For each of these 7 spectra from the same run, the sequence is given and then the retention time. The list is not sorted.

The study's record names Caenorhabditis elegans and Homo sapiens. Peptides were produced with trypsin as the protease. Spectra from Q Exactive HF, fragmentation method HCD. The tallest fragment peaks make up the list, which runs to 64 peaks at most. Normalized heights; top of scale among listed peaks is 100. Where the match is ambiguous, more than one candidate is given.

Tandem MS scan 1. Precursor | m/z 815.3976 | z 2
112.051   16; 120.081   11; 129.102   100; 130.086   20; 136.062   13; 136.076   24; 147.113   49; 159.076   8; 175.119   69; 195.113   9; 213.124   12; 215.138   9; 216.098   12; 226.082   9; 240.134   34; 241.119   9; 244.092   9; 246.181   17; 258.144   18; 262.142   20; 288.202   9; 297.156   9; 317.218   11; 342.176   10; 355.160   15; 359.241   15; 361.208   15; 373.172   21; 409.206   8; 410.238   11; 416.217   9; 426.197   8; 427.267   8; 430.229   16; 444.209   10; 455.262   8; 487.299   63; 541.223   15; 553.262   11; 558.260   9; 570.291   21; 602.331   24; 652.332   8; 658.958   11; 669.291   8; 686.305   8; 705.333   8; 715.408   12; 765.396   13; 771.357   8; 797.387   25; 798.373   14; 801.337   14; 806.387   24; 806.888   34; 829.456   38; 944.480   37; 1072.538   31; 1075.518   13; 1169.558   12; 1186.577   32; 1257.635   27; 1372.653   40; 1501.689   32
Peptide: KEDANQDNLDQALR (0.99)
Peak annotations:
mz,ion
175.119,y(1)
216.098,internal QD-28
240.134,b(2)-18
241.119,b(2)-17
244.092,internal QD
258.144,b(2)
288.202,y(2)
355.160,b(3)-18
359.241,y(3)
373.172,b(3)
416.217,a(4)
426.197,b(4)-18
444.209,b(4)
487.299,y(4)
541.223,b(5)-17
558.260,b(5)
602.331,y(5)
669.291,b(6)-17
686.305,b(6)
715.408,y(6)
801.337,b(7)
806.387,parent-18^2+
806.888,parent-17^2+
829.456,y(7)
944.480,y(8)
1072.538,y(9)
1169.558,y(10)-17
1186.577,y(10)
1257.635,y(11)
1372.653,y(12)
1501.689,y(13)
Elution time: 46.6 minutes

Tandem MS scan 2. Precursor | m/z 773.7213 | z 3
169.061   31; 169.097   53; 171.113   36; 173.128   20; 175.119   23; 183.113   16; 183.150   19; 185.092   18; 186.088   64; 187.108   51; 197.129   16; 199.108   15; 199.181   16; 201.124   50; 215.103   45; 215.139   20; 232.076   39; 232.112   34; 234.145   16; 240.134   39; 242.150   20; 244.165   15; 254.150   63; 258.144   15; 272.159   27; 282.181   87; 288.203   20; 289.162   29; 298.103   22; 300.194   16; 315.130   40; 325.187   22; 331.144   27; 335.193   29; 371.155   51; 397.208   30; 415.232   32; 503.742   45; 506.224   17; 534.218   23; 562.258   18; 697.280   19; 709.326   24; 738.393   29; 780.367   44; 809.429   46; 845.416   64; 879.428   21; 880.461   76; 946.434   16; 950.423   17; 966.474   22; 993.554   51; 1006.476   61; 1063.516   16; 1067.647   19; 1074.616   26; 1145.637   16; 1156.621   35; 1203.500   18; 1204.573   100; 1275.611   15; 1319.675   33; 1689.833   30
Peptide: LSVAC(cam)VPSGEYYLAASHVNGPK (0.99)
Peak annotations:
mz,ion
173.128,a(2)
183.113,b(2)-18
201.124,b(2)
240.134,internal SVA-18
244.165,y(2)
258.144,internal SVA
282.181,b(3)-18
300.194,b(3)
331.144,internal VAC(cam)
371.155,internal PSGE
415.232,y(4)
534.218,internal PSGEY
738.393,y(7)
809.429,y(8)
845.416,y(16)^2+
880.461,y(9)
993.554,y(10)
1156.621,y(11)
1319.675,y(12)
1689.833,y(16)
Elution time: 116.1 minutes

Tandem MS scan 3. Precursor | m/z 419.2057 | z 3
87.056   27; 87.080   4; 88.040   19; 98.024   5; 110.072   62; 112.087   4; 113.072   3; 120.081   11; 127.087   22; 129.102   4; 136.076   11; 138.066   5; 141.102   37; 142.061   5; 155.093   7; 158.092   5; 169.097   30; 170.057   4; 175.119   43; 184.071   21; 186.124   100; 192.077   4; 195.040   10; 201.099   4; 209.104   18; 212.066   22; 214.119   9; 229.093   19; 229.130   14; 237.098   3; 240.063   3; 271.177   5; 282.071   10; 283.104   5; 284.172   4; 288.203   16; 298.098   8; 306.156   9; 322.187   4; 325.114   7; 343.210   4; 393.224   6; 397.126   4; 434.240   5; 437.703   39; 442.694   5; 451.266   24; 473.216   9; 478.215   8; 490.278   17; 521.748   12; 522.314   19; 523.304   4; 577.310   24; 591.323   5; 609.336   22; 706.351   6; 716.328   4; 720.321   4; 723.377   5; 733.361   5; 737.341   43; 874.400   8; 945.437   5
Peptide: NVPAHC(cam)SPAFR (0.99)
Peak annotations:
mz,ion
87.056,a(1)
110.072,imm. H
112.087,imm. R-17
120.081,imm. F
141.102,internal PA-28
158.092,y(1)-17
169.097,internal PA
175.119,y(1)
186.124,a(2)
209.104,internal AH
214.119,b(2)
298.098,internal HC(cam)
306.156,internal PAH
322.187,y(2)
393.224,y(3)
437.703,y(7)^2+
490.278,y(4)
521.748,y(9)^2+
577.310,y(5)
720.321,y(6)-17
737.341,y(6)
874.400,y(7)
945.437,y(8)
Elution time: 34.4 minutes

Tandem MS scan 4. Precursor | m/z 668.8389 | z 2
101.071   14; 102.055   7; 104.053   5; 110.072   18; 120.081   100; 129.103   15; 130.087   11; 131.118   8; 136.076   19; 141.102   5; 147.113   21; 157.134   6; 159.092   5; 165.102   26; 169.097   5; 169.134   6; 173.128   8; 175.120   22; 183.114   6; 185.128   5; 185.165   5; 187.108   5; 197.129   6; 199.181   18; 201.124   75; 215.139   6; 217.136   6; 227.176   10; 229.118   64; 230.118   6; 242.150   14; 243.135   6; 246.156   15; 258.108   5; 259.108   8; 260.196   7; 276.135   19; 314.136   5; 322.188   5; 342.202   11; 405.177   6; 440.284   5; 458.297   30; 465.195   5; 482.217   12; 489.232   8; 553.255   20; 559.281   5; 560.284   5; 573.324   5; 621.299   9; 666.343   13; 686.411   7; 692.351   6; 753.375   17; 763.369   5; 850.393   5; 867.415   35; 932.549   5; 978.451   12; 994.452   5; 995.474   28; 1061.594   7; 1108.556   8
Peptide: DLLQNSLAC(cam)FR (0.99)
Peak annotations:
mz,ion
101.071,imm. Q
120.081,imm. F
157.134,internal LA-28
175.120,y(1)
185.128,internal LA
199.181,internal LL-28
201.124,a(2)
227.176,internal LL
229.118,b(2)
242.150,internal LQ
322.188,y(2)
342.202,b(3)
465.195,y(3)-17
482.217,y(3)
489.232,y(8)-18^2+
553.255,y(4)
666.343,y(5)
753.375,y(6)
850.393,y(7)-17
867.415,y(7)
978.451,y(8)-17
995.474,y(8)
1108.556,y(9)
Looks chimeric with: FQEFVLDPTLK/2 at m/z 668.86, with y(1) 147.113, y(2) 260.196, b(2) 276.135, b(3) 405.177, y(4) 458.297, y(5) 573.324, y(6) 686.411, y(8) 932.549, y(9) 1061.594
Elution time: 134.7 minutes

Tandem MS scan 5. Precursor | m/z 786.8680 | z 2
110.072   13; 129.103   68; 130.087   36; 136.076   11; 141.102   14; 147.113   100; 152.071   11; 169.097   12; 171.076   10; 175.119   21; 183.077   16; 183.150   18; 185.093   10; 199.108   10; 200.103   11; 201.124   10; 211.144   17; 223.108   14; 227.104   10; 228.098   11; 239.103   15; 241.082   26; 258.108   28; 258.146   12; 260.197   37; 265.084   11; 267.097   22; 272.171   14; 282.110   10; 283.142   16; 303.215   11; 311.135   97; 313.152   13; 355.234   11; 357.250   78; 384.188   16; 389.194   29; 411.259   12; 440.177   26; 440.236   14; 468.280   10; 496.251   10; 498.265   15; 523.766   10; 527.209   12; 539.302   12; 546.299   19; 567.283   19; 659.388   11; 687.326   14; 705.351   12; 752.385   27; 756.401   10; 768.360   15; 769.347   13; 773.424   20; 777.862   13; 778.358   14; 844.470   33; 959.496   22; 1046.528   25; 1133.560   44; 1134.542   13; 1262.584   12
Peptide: (pyro)-QAQESSDANLNERK (0.99)
Peak annotations:
mz,ion
129.103,y(1)-18
130.087,y(1)-17
147.113,y(1)
183.077,b(2)
200.103,internal AQ
258.108,internal QE
283.142,a(3)
303.215,y(2)
311.135,b(3)
440.177,b(4)
523.766,y(9)^2+
527.209,b(5)
546.299,y(4)
567.283,y(10)^2+
659.388,y(5)
687.326,y(12)-17^2+
756.401,y(6)-17
773.424,y(6)
777.862,parent-18^2+
778.358,parent-17^2+
844.470,y(7)
959.496,y(8)
1046.528,y(9)
1133.560,y(10)
1262.584,y(11)
Elution time: 29.8 minutes

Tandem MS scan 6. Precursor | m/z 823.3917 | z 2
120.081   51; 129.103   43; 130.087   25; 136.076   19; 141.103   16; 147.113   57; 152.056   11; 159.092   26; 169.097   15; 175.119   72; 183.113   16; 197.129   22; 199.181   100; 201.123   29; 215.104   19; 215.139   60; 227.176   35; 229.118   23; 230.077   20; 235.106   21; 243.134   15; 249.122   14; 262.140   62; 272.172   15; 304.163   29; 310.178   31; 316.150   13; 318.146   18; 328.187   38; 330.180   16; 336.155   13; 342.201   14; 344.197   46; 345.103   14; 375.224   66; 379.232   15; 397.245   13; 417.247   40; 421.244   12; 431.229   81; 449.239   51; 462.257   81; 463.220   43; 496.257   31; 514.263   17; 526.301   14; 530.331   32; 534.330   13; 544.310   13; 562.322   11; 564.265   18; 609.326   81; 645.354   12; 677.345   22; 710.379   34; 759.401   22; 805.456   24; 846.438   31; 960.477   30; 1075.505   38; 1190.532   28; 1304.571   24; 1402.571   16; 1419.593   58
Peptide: LLDNDDNSNDIIER (0.99)
Peak annotations:
mz,ion
175.119,y(1)
199.181,a(2)
227.176,b(2)
304.163,y(2)
342.201,b(3)
345.103,internal DND
417.247,y(3)
530.331,y(4)
645.354,y(5)
759.401,y(6)
846.438,y(7)
960.477,y(8)
1075.505,y(9)
1190.532,y(10)
1304.571,y(11)
1402.571,y(12)-17
1419.593,y(12)
Elution time: 80.4 minutes

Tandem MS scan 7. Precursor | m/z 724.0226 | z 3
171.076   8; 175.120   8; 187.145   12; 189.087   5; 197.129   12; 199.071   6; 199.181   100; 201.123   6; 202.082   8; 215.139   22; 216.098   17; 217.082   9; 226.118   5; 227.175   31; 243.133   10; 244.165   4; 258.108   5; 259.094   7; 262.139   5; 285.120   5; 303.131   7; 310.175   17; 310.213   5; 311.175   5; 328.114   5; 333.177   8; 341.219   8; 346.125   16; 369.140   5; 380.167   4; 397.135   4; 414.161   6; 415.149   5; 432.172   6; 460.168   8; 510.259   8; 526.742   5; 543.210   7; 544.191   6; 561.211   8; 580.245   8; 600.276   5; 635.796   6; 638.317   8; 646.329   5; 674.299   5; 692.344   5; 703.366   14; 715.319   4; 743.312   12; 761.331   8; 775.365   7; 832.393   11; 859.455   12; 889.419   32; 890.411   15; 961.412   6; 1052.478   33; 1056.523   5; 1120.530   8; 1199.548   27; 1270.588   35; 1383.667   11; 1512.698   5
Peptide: IITNSEEIAFYGGHQAEYK (0.99)
Peak annotations:
mz,ion
187.145,internal IT-28
189.087,internal SE-28
197.129,internal IT-18
199.071,internal SE-18
199.181,a(2)
202.082,internal NS
215.139,internal IT
216.098,internal TN
217.082,internal SE
227.175,b(2)
243.133,internal EI
259.094,internal EE
285.120,internal TNS-18
303.131,internal TNS
310.175,y(2)
310.213,b(3)-18
328.114,internal SEE-18
346.125,internal SEE
380.167,internal GGHQ
432.172,internal TNSE
460.168,internal NSEE
510.259,y(4)
526.742,y(9)^2+
600.276,y(10)^2+
635.796,y(11)^2+
638.317,y(5)
692.344,y(12)^2+
775.365,y(6)
832.393,y(7)
889.419,y(8)
1052.478,y(9)
1199.548,y(10)
1270.588,y(11)
1383.667,y(12)
1512.698,y(13)
Elution time: 93.4 minutes